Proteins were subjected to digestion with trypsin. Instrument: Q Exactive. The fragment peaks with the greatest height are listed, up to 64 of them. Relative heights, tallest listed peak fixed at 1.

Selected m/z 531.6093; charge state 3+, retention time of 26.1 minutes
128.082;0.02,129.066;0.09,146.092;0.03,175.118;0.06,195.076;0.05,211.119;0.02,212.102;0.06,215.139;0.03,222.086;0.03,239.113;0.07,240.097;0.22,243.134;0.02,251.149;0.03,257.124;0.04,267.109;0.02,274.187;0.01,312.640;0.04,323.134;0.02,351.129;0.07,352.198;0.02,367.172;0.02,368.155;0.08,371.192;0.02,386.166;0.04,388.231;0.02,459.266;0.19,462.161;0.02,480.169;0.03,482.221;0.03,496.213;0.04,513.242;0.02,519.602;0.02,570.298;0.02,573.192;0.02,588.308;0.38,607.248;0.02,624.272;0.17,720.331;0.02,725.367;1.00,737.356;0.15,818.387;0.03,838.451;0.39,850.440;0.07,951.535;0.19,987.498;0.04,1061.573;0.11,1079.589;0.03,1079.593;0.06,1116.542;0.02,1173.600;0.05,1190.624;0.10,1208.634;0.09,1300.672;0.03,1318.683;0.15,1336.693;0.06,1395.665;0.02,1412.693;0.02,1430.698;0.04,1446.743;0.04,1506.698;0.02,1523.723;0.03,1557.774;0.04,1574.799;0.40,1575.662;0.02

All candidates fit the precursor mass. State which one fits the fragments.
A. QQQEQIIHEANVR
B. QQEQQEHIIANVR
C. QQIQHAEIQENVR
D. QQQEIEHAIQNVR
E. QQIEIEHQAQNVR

A (QQQEQIIHEANVR).

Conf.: confident, 99%
Peak annotations: 725.367 is y6; 838.451 is y7; 588.308 is y5; 240.097 is b2-NH3; 459.266 is y4; 951.535 is y8; 624.272 is b5-H2O; 1318.683 is y11-H2O; 737.356 is b6-H2O; 1061.573 is y9-H2O; 1190.624 is y10-H2O; 1208.634 is y10; 368.155 is b3-NH3; 850.440 is b7-H2O; 239.113 is b2-H2O; 175.118 is y1; 1079.593 is y9; 1336.693 is y11; 496.213 is b4-H2O; 386.166 is int. QQE; 987.498 is b8-H2O; 257.124 is b2; 1446.743 is y12-H2O; 251.149 is int. IH; 367.172 is b3-H2O; 267.109 is int. HE; 371.192 is int. EQI; 388.231 is y3; 570.298 is y5-H2O; 1116.542 is b9-H2O; 274.187 is y2